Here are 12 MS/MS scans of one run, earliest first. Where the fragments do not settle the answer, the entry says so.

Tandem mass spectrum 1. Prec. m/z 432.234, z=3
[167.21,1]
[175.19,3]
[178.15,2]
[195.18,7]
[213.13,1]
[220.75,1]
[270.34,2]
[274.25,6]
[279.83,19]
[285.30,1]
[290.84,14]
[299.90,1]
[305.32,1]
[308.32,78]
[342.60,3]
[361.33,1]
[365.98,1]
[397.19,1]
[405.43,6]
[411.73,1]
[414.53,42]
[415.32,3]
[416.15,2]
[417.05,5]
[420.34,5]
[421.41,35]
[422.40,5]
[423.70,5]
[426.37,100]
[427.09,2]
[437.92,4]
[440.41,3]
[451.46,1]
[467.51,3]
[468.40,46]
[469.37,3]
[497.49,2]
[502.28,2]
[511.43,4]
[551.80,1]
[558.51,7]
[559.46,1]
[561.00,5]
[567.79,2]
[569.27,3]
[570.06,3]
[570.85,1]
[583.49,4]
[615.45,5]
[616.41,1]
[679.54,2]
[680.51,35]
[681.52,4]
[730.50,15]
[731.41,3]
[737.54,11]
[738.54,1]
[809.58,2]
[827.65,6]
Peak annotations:
426.37 → precursor-H2O 3+
308.32 → y5 2+
468.40 → b1
414.53 → y7 2+
680.51 → b3
421.41 → y3
279.83 → y4 2+
730.50 → y6
737.54 → b4
558.51 → y4
827.65 → y7
274.25 → y2
615.45 → y5
422.40 → y3 iso1
561.00 → b7 2+
681.52 → b3 iso1
511.43 → b6 2+
437.92 → b5 2+
175.19 → y1
469.37 → b1 iso1
440.41 → a1
731.41 → y6 iso1
738.54 → b4 iso1
616.41 → y5 iso1
559.46 → y4 iso1
Peptide: [+304.2071]-YPN[+0.9840]GHFVR
Estimated confidence: high
Matched intensity: 82%
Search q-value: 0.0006
Observed mass: 1293.680 Da

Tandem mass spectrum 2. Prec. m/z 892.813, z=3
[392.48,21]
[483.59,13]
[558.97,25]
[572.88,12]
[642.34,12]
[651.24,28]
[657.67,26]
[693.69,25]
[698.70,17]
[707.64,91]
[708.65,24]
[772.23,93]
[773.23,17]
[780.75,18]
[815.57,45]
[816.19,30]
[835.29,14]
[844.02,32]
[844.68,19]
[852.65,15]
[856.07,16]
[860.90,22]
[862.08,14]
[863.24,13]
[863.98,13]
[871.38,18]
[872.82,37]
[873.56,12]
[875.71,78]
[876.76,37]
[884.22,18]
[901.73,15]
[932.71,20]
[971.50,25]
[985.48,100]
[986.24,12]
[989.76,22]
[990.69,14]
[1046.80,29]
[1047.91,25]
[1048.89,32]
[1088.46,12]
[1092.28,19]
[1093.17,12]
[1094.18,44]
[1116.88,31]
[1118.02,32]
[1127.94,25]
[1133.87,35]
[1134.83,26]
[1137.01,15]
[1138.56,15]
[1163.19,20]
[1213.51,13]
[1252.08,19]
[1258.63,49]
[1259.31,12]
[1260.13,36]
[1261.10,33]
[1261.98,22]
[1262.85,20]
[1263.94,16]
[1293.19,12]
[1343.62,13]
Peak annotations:
985.48 → b19 2+
772.23 → b13 2+
707.64 → y7
875.71 → y9
815.57 → b14 2+
876.76 → y9 iso1
872.82 → b16 2+
1133.87 → y13
1118.02 → b22 2+
844.02 → b15 2+
1116.88 → b9
1046.80 → y12
651.24 → b11 2+
1134.83 → y13 iso1
708.65 → y7 iso1
989.76 → y11
932.71 → y10
780.75 → y17 2+
852.65 → y19 2+
901.73 → b6
990.69 → y11 iso1
835.29 → b15-H2O 2+
Peptide: [+304.2071]-RPSQGAAGSPSLESGGGPAPPALGPR picked at isotope +1
Estimated confidence: high
Matched intensity: 50%
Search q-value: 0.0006
Protein's organism: Homo sapiens
Observed mass: 2675.417 Da (M+1 peak)

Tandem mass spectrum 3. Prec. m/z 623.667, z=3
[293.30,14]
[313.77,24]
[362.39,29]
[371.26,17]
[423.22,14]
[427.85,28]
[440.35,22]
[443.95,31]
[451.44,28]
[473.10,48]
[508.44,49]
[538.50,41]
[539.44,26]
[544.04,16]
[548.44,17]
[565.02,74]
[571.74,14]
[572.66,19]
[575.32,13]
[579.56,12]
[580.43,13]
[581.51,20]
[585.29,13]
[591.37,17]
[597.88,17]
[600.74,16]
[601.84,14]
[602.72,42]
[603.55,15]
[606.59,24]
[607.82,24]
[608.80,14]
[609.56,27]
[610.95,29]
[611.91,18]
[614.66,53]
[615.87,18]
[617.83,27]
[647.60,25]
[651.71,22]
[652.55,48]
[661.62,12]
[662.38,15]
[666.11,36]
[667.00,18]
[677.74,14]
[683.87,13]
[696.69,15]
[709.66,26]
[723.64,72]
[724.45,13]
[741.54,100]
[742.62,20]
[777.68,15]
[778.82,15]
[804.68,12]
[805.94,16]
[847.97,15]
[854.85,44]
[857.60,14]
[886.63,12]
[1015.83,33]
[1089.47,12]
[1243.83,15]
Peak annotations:
741.54 → y6
565.02 → b7 2+
723.64 → b4
508.44 → b6 2+
652.55 → b3
666.11 → y11 2+ or b9 2+
1015.83 → b6
362.39 → y6-H2O 2+ or b4 2+
427.85 → y7 2+
617.83 → precursor-H2O 3+
609.56 → y10 2+
539.44 → y4 or b2
440.35 → y3
742.62 → y6 iso1
371.26 → y6 2+
1243.83 → b8
724.45 → b4 iso1
886.63 → b5
Peptide: [+304.2071]-AYIAYELN[+0.9840]SVQHR
Estimated confidence: fairly high
Matched intensity: 41%
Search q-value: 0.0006
Protein's organism: Homo sapiens
Observed mass: 1867.979 Da

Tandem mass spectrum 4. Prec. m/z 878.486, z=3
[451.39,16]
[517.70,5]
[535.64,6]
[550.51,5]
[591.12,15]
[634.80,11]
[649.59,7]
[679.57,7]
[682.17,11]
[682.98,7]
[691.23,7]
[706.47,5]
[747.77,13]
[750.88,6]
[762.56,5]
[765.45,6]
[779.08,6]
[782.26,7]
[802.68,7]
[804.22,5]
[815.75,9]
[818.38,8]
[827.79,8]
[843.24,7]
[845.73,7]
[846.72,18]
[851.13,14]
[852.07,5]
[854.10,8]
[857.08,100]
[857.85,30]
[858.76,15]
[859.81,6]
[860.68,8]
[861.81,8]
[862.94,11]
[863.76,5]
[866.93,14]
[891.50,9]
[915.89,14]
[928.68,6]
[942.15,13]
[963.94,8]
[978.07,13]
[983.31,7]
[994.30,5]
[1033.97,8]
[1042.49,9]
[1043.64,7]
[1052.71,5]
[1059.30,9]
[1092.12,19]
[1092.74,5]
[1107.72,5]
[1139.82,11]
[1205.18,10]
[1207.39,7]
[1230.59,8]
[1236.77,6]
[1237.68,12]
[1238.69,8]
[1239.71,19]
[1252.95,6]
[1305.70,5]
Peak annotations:
846.72 → y5-H2O
451.39 → y1
591.12 → b9 2+
915.89 → b7
747.77 → b12 2+
942.15 → b15 2+
682.17 → b11-H2O 2+
634.80 → b10 2+
1139.82 → y7
1042.49 → b17 2+
827.79 → b13 2+
679.57 → y3
802.68 → b6
1252.95 → y8
550.51 → y2
1052.71 → b8
Peptide: [+304.2071]-VAAGAQIHQSLLC[+57.0215]DNAEVK[+304.2071] picked at isotope +1
Estimated confidence: medium
Close rivals: [+304.2071]-VAAGAQIHQ[+0.9840]SLLC[+57.0215]DNAEVK[+304.2071] (very low)
Either deamidation, or the instrument picked a heavier isotope.
Protein's organism: Homo sapiens
Observed mass: 2632.436 Da (M+1 peak)

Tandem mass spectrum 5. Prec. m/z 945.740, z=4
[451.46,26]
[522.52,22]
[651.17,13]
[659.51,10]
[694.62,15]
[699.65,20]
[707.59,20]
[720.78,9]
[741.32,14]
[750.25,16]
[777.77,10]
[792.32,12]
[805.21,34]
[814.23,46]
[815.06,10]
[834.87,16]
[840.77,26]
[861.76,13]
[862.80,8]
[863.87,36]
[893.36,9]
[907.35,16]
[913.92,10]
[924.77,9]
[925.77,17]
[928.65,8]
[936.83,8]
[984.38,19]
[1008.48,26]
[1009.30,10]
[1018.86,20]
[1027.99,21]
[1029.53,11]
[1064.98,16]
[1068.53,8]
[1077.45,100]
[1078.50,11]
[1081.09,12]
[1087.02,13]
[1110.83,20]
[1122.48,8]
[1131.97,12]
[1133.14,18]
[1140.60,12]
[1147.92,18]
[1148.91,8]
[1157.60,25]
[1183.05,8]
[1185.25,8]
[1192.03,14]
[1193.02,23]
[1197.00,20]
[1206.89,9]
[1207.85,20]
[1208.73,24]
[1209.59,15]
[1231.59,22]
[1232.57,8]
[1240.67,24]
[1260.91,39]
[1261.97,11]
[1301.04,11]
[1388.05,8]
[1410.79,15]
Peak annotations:
814.23 → b11 2+
1260.91 → b8 or y20 2+
863.87 → y13 2+
805.21 → b11-H2O 2+
451.46 → y1
1240.67 → b19 2+
522.52 → y2
699.65 → b9 2+
1147.92 → b7
750.25 → b10 2+
907.35 → y14 2+
694.62 → b3 or y10 2+
651.17 → y9 2+
861.76 → y5
1140.60 → b17 2+
1301.04 → y9
659.51 → y3
1388.05 → y10
1148.91 → b7 iso1
Peptide: [+304.2071]-EMEPLGWIHTQPN[+0.9840]ESPQLSPQDVTTHAK[+304.2071]
Estimated confidence: low
Close rivals: [+304.2071]-EMEPLGWIHTQ[+0.9840]PNESPQLSPQDVTTHAK[+304.2071] (very low); [+304.2071]-EMEPLGWIHTQPNESPQ[+0.9840]LSPQDVTTHAK[+304.2071] (very low)
The fragments leave the site open.
Protein's organism: Homo sapiens
Observed mass: 3778.931 Da

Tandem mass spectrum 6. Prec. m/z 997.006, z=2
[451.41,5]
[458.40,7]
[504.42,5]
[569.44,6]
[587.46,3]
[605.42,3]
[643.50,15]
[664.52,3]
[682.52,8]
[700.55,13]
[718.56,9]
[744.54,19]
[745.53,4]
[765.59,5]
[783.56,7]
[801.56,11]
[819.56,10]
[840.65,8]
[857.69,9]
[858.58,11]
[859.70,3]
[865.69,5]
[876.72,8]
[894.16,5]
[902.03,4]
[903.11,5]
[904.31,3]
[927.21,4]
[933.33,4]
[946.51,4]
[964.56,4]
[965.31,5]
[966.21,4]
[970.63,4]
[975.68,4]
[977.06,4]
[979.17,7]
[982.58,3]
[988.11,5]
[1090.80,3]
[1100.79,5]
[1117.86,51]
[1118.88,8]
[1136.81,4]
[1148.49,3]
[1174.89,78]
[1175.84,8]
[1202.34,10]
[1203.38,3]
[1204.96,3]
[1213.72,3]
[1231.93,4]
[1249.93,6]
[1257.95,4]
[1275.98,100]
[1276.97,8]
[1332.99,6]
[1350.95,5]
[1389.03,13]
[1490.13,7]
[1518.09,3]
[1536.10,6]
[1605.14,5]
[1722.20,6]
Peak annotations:
1275.98 → y11
1174.89 → y10
1117.86 → y9
744.54 → y6
643.50 → y5
700.55 → b7-H2O
1389.03 → y12
801.56 → b8-H2O
858.58 → b9-H2O
819.56 → b8
718.56 → b7
857.69 → y7
840.65 → y7-NH3
1276.97 → y11 iso1
1175.84 → y10 iso1
876.72 → b9
1490.13 → y13
458.40 → y3
1722.20 → b16
1249.93 → b12
1332.99 → b13-H2O
1536.10 → b15
1605.14 → y14
1100.79 → y9-NH3
1350.95 → b13
504.42 → b5
1231.93 → b12-H2O
745.53 → y6 iso1
1257.95 → y11-H2O
1136.81 → b11
587.46 → b6-H2O
1518.09 → b15-H2O
605.42 → b6
859.70 → b9-H2O iso1
Peptide: TSSLDTITGPYLTGQWPR
Estimated confidence: high
Matched intensity: 77%
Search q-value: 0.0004
Protein's organism: Homo sapiens
Observed mass: 1991.997 Da

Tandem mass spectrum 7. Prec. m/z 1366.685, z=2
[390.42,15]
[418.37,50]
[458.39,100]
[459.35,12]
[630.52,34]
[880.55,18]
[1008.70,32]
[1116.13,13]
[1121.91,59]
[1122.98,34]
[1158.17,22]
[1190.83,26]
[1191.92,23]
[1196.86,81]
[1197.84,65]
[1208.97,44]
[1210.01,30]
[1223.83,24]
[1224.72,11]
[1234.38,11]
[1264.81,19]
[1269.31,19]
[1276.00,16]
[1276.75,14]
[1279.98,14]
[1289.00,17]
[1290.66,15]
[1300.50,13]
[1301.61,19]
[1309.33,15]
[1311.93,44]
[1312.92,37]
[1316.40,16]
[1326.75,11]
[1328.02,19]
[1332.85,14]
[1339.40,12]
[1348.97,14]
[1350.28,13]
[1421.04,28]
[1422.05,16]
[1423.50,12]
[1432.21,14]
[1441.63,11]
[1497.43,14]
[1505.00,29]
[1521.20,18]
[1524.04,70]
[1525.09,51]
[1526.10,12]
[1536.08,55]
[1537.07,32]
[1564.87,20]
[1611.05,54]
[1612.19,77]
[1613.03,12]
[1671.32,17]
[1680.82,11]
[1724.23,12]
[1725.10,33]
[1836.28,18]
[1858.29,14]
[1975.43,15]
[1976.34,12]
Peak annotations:
458.39 → y3
1196.86 → y9
1524.04 → y12
1197.84 → y9 iso1
1121.91 → b7
1536.08 → b11
1611.05 → y13
1525.09 → y12 iso1
418.37 → b1
1208.97 → b8
1311.93 → y10
1312.92 → y10 iso1
630.52 → b3
1122.98 → b7 iso1
1008.70 → b6
1537.07 → b11 iso1
1210.01 → b8 iso1
1421.04 → b10
1190.83 → b8-H2O
880.55 → b5
1289.00 → b9-NH3
1422.05 → b10 iso1
390.42 → a1
1975.43 → b14
459.35 → y3 iso1
1724.23 → y14
1976.34 → b14 iso1
Peptide: [+304.2071]-IPDSYQLSPDDYYILADPWR picked at isotope +1
Estimated confidence: high
Matched intensity: 61%
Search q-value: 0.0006
Protein's organism: Homo sapiens
Observed mass: 2731.355 Da (M+1 peak)

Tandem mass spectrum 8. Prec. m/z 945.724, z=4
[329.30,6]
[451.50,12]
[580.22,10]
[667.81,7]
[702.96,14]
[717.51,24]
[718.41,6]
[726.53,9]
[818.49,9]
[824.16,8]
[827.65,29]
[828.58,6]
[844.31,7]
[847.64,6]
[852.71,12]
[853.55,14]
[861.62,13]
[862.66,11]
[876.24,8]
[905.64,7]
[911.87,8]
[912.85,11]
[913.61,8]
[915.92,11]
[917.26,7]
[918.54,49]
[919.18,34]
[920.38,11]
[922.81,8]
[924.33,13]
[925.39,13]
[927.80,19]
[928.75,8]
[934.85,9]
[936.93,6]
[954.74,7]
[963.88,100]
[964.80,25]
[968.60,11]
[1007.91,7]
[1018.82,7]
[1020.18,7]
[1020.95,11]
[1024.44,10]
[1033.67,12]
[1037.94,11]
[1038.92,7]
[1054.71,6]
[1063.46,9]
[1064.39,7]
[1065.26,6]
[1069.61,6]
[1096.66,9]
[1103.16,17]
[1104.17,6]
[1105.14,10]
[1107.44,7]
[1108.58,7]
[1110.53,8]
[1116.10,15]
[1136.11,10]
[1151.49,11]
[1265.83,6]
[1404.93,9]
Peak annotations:
963.88 → y19 2+
1116.10 → b18-H2O 2+
1033.67 → b6
726.53 → b10 2+
1063.46 → y21 2+
818.49 → y8
329.30 → y3
1265.83 → b8
1054.71 → y21-H2O 2+
Peptide: [+304.2071]-WLNDAETMSVDSSLPSPNQLSSPSLGFDGLPGR picked at isotope +1
Estimated confidence: fairly high
Matched intensity: 22%
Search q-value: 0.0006
Protein's organism: Homo sapiens
Observed mass: 3778.867 Da (M+1 peak)

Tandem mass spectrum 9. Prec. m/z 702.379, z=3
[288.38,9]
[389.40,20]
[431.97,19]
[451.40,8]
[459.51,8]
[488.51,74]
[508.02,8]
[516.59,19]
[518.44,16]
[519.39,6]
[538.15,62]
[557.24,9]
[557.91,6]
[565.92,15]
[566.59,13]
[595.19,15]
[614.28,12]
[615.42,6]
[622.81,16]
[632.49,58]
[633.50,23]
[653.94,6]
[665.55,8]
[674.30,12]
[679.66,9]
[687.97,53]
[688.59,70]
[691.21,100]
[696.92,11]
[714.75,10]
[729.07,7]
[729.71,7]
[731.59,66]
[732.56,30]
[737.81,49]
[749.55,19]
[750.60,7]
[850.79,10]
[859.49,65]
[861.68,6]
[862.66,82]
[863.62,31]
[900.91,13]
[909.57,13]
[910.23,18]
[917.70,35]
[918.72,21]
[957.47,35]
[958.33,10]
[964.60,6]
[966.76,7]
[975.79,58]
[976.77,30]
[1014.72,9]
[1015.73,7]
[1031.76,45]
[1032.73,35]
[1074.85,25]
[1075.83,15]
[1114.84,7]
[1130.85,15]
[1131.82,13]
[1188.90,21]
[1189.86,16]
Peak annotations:
862.66 → b5
731.59 → y6
538.15 → b7 2+
975.79 → b6
632.49 → y5
687.97 → b9 2+
737.81 → b10 2+
1031.76 → y8
957.47 → b14-H2O 2+
917.70 → y7
1032.73 → y8 iso1
863.62 → b5 iso1
732.56 → y6 iso1
976.77 → b6 iso1
1074.85 → b7
633.50 → y5 iso1
918.72 → y7 iso1
1188.90 → b8
389.40 → y3
749.55 → b4
516.59 → y8 2+
431.97 → b5 2+
622.81 → y10 2+
1189.86 → b8 iso1
518.44 → y4
565.92 → y9 2+
1130.85 → y9
1075.83 → b7 iso1
595.19 → b8 2+
1131.82 → y9 iso1
909.57 → b13 2+
1014.72 → y8-NH3
288.38 → y2
459.51 → y7 2+
750.60 → b4 iso1
1015.73 → y8-NH3 iso1
Peptide: [+304.2071]-VN[+0.9840]DDIIVNWVNETLR
Estimated confidence: fairly high
Matched intensity: 66%
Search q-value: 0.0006
Protein's organism: Homo sapiens
Observed mass: 2104.115 Da

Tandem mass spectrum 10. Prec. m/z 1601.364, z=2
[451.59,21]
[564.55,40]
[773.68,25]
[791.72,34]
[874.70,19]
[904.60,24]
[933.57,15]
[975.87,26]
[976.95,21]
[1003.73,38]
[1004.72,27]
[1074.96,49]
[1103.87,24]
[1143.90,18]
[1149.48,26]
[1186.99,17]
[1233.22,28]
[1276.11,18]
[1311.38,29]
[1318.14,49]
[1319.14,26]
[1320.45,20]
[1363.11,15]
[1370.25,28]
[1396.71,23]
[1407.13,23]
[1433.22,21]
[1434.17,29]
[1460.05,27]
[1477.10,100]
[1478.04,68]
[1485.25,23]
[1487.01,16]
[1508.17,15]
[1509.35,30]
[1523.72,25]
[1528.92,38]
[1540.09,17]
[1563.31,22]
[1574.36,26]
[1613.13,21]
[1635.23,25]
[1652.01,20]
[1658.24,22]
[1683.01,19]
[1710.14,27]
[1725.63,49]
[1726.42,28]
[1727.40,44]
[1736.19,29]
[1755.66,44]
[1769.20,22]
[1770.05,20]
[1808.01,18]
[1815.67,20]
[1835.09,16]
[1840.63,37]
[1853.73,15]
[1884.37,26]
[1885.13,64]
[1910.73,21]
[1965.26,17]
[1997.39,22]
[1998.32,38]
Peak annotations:
1477.10 → b11
1478.04 → b11 iso1
1074.96 → b7
1318.14 → y9
564.55 → y2
1003.73 → b6
791.72 → y4
1004.72 → b6 iso1
975.87 → y6
1319.14 → y9 iso1
773.68 → b4
1103.87 → y7
451.59 → y1
976.95 → y6 iso1
874.70 → b5
1186.99 → y8-H2O
Peptide: [+304.2071]-IIQNTEAGTEDYEDLTQALNLIK[+304.2071] picked at isotope +1
Estimated confidence: fairly high
Matched intensity: 32%
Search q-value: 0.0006
Protein's organism: Homo sapiens
Observed mass: 3200.713 Da (M+1 peak)

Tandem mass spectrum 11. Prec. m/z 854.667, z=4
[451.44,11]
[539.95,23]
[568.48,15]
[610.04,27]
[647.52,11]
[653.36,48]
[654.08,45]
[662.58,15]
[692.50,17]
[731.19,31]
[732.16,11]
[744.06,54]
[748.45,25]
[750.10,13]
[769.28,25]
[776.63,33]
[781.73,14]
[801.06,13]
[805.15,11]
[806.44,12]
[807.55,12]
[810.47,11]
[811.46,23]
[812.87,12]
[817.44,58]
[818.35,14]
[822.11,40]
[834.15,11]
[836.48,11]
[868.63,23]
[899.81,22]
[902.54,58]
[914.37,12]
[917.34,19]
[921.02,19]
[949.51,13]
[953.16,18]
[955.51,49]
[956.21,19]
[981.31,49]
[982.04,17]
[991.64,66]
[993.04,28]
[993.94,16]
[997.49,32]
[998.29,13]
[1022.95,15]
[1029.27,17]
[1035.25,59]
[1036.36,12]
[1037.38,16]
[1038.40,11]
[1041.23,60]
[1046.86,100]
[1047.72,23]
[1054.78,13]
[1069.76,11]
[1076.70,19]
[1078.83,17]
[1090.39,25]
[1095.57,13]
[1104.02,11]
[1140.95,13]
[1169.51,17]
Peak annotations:
1046.86 → y19 2+
1090.39 → y20 2+
811.46 → b4
868.63 → b5
921.02 → y16 2+
949.51 → y17 2+
836.48 → b14 2+
Peptide: [+304.2071]-FDPFGPIGTSPPGPNPDHLPPPGYDDMYL picked at isotope +1
Estimated confidence: fairly high
Matched intensity: 14%
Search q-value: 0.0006
Protein's organism: Homo sapiens
Observed mass: 3414.639 Da (M+1 peak)

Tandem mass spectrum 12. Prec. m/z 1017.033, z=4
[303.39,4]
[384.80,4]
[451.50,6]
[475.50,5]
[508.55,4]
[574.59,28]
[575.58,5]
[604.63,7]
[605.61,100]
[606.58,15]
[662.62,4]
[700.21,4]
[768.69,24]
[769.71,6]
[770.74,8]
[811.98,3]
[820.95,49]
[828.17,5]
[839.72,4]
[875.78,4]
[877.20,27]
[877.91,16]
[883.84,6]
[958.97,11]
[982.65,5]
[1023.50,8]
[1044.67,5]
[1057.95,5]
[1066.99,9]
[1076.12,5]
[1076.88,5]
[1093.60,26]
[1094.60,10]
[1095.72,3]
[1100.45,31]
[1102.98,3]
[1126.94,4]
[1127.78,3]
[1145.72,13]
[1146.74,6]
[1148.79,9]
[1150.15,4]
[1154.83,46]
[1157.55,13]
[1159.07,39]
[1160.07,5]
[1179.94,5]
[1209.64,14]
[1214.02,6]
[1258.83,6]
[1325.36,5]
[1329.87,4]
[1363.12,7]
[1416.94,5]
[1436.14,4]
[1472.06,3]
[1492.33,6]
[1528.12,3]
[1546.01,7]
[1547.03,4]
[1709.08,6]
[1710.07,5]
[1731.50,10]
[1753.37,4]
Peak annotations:
605.61 → y3
820.95 → b13 2+
1159.07 → b19 2+
574.59 → b3
877.20 → b14 2+
768.69 → y4
606.58 → y3 iso1
1209.64 → b20 2+
1157.55 → y17 2+
958.97 → b15 2+
1066.99 → b17 2+ or y16-H2O 2+
1023.50 → b16 2+
770.74 → b5
1363.12 → y21 2+
769.71 → y4 iso1
451.50 → y1
883.84 → b6
475.50 → b2
1325.36 → y20-H2O 2+
1057.95 → b17-H2O 2+
575.58 → b3 iso1
1753.37 → b14
839.72 → y5
303.39 → y3 2+
508.55 → y2
1126.94 → b8
875.78 → y12 2+
1127.78 → b8 iso1
Peptide: [+304.2071]-GLVPVLENSQGQLIYESAITC[+57.0215]EYLDEAYPGK[+304.2071]
Estimated confidence: fairly high
Matched intensity: 59%
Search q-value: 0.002
Protein's organism: Homo sapiens
Observed mass: 4064.103 Da
Specificity: one end was not made by the enzyme

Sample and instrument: Sample source (organism): Homo sapiens. The study maps protein targets of stereochemically defined, alkyne-tagged tryptoline acrylamide electrophiles (stereoprobes) in human cancer cells. It combines protein-directed and cysteine-directed activity-based protein profiling of compound-treated cells. Each run appears to combine several compound treatments in one multiplexed sample. Human cancer cells treated with alkynylated stereoprobes; labelled proteins enriched and analysed by multiplexed chemoproteomic LC-MS/MS on Orbitrap Fusion/Eclipse. Conditions of this sample: strain: Ramos; material: cells. Digestion was done with trypsin. Fragmentation was done with CID. The fragment scans are low resolution (about ±0.5 m/z).